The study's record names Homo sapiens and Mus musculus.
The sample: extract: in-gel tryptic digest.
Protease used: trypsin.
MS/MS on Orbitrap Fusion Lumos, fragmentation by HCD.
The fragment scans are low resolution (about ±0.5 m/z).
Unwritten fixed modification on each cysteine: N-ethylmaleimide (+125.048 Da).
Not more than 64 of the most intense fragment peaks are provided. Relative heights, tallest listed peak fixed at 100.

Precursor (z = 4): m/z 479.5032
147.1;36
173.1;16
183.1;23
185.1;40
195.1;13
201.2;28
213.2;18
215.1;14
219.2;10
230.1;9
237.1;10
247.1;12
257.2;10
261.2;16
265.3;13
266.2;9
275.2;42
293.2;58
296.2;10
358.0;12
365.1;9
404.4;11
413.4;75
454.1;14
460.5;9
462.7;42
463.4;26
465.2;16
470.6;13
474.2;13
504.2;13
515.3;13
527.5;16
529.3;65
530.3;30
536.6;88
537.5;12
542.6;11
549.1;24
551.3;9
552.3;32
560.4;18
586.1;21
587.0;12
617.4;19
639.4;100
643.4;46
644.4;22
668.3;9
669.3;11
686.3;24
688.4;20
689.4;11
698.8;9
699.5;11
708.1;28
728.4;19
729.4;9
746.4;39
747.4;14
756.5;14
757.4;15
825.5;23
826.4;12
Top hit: not identified